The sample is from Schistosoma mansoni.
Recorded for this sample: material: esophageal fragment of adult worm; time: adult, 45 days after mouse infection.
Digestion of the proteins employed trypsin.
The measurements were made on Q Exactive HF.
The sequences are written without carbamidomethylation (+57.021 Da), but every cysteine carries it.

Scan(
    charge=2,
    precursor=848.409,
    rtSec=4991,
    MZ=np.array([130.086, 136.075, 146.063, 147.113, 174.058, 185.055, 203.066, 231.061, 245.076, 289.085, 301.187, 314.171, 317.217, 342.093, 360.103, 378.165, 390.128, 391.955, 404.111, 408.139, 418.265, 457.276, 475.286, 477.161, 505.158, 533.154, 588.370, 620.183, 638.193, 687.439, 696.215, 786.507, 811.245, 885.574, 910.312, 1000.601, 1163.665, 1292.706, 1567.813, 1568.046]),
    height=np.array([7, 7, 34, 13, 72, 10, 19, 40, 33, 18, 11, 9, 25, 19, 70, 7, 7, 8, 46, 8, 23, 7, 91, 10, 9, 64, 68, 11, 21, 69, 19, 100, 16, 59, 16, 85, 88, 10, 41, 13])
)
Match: [Acetyl]-MDDEYDVVVLGTGLK (prob. 99%)
Chemical formula: C74H118N16O27S
Explained intensity: 90%
Cleavages seen: 13 of 14
Source protein: Rab GDP dissociation inhibitor (G4VC26)
Protein positions: 1-15
Neutral mass: 1694.803 Da
Order not shown by the fragments: G13-L14
Ions assigned: 147.113 = y1 +K, 317.217 = y3 +GL, 418.265 = y4 +T, 475.286 = y5 +G, 588.370 = y6 +L, 687.439 = y7 +V, 786.507 = y8 +V, 885.574 = y9 +V, 1000.601 = y10 +D, 1163.665 = y11 +Y, 1292.706 = y12 +E, 174.058 = b1 +[Acetyl]-M, 289.085 = b2 +D, 404.111 = b3 +D, 533.154 = b4 +E, 696.215 = b5 +Y, 811.245 = b6 +D, 910.312 = b7 +V, 130.086 = y1-NH3, 457.276 = y5-H2O, 146.063 = a1, 505.158 = a4, 203.066 = internal DD-CO, 231.061 = internal DD, 245.076 = internal DE, 314.171 = internal DVV, 342.093 = internal DDE-H2O, 360.103 = internal DDE, 378.165 = internal YDV, 390.128 = internal DEY-H2O, 408.139 = internal DEY, 136.075 = imm(Y)